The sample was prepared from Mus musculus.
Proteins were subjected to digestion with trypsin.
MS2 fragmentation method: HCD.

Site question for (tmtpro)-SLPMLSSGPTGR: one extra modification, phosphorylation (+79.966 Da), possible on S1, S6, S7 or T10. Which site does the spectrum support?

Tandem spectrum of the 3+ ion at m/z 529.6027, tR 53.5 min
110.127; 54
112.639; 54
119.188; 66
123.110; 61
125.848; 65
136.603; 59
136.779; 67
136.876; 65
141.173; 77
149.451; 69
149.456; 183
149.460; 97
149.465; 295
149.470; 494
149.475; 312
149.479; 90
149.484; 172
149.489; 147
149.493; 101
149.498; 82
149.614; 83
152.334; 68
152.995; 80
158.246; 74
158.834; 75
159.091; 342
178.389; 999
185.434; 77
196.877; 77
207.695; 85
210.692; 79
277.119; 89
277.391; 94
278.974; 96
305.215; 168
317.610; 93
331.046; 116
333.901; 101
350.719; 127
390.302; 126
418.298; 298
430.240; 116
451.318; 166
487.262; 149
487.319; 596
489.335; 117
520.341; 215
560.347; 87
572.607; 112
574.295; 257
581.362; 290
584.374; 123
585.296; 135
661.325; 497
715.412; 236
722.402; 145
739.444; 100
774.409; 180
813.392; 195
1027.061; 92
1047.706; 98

Localized to S1: (tmtpro)-S(ph)LPMLSSGPTGR. y7 at 661.325, y8 at 774.409 and b4 at 813.392 can be explained by S1 but not by S6. The evidence from y6 at 574.295, y7 at 661.325 and b4 at 813.392 fits S1 and not S7. Compatible with y6 at 574.295, y7 at 661.325 and b4 at 813.392: S1. Not compatible: T10.

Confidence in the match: almost certain
Fragment ions: 305.22 -> tag ion; 430.24 -> y4; 487.26 -> y5; 487.32 -> b2-H3PO4; 574.30 -> y6; 584.37 -> b3-H3PO4; 585.30 -> b2; 661.33 -> y7; 715.41 -> b4-H3PO4; 774.41 -> y8; 813.39 -> b4